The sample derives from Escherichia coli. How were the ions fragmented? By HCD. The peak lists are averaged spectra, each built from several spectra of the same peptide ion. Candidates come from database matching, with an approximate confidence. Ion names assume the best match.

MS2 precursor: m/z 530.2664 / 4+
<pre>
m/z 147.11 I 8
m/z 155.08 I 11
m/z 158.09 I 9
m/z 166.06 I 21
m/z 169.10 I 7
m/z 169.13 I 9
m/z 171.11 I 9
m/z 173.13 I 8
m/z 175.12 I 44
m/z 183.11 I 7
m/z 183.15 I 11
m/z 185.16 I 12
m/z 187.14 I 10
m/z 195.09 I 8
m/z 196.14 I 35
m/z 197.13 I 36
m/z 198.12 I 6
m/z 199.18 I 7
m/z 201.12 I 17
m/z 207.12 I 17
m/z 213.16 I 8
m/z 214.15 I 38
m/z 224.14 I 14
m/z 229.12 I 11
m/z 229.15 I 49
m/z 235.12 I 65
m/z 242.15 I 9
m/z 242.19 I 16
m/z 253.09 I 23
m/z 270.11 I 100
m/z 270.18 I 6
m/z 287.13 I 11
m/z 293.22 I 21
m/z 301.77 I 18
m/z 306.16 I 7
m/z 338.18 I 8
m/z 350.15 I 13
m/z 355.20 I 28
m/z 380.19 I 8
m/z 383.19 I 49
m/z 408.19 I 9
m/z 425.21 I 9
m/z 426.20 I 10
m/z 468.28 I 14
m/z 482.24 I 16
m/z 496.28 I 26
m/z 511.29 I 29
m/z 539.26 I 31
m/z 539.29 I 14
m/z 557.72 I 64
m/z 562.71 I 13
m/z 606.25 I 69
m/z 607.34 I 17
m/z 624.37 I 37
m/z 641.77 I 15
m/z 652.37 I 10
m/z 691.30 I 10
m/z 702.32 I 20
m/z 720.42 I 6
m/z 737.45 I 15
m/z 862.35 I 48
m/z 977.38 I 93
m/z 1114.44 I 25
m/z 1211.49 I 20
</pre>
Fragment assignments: 155.08 internal PG, 158.09 y1-NH3, 169.10 internal AP, 171.11 internal VA, 175.12 y1, 185.16 internal LV-CO, 201.12 internal DL-CO, 207.12 internal PH-CO, 213.16 internal LV, 229.12 internal DL, 235.12 internal PH, 242.19 b2, 253.09 internal HD, 270.11 internal PGD, 306.16 internal APH, 338.18 y2, 350.15 internal PHD, 383.19 internal PGDL, 408.19 y3-NH3, 425.21 y3, 482.24 y4, 496.28 internal PGDLL, 511.29 b5, 539.26 y5, 557.72 y9++, 606.25 y10++, 607.34 b6-NH3, 624.37 b6, 641.77 y11++, 691.30 y12++, 702.32 y6, 720.42 b7-NH3, 737.45 b7, 862.35 y7, 977.38 y8, 1114.44 y9, 1211.49 y10
Likeliest peptide: LKPGDLLVAPHDC(cam)YGGSYR
Certainty: 0.99
Alternative assignments: none close
Mods: carbamidomethylation on C13
Bonds covered: 15 of 18
Source protein: Cystathionine gamma-synthase (metB, P00935)
Location: 88-106
Species: Escherichia coli